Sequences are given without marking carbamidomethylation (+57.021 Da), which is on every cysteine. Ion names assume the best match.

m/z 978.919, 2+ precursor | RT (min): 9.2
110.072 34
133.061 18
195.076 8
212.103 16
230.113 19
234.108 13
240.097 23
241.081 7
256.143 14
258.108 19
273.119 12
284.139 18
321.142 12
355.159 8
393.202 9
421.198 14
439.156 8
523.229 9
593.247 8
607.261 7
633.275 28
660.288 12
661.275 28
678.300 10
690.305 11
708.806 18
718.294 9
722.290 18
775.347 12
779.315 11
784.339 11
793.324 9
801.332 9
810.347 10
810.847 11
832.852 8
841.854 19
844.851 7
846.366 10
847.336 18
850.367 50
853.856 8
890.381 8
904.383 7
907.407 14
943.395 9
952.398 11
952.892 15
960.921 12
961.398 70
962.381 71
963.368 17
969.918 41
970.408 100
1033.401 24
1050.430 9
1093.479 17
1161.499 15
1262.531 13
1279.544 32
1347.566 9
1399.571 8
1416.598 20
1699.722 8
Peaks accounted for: y1 +N = 133.061 | y2 +T = 234.108 | y3 +S = 321.142 | y6 +SGQ = 593.247 | y7 +E = 722.290 | y8 +G = 779.315 | y9 +K = 907.407 | y11 +N[Deamidated]A = 1093.479 | y13 +GE = 1279.544 | y14 +H = 1416.598 | y14^2 = 708.806 | y16 +PW = 1699.722 | y16^2 = 850.367 | b2 +QE = 258.108 | b3 +P = 355.159 | b5 +WH = 678.300 | b9 = 1050.430 | y9-NH3 = 890.381 | y13-NH3 = 1262.531 | y14-NH3 = 1399.571 | y15-NH3^2 = 793.324 | y16-NH3^2 = 841.854 | b2-H2O = 240.097 | b2-NH3 = 241.081 | b4-H2O = 523.229 | b5-H2O = 660.288 | b5-NH3 = 661.275 | b6-NH3 = 718.294 | b7-H2O = 846.366 | b7-NH3 = 847.336 | b8-H2O = 961.398 | b8-NH3 = 962.381 | b9-NH3 = 1033.401 | b10-NH3 = 1161.499 | b12-NH3 = 1347.566 | b15-NH3^2 = 810.347 | b16-NH3^2 = 853.856 | b17-NH3^2 = 904.383 | a2 = 230.113 | precursor-H2O^2 = 969.918 | precursor-NH3^2 = 970.408 | PW-CO internal = 256.143 | SGQ internal = 273.119 | PW internal = 284.139 | PWH internal = 421.198 | HGEN[Deamidated] internal = 439.156 | PWHGE internal = 607.261 | immonium H = 110.072 | b15-NH3^2 isotope = 810.847
Peptide call: QEPWHGEN[Deamidated]AKGESGQSTN, 0.99
Share of listed intensity explained: 84%
Bond coverage: 12 of 17
Taxon: Homo sapiens
Observed mass: 1955.823 Da

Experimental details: The sample material stems from Homo sapiens. Peptides were fragmented with HCD.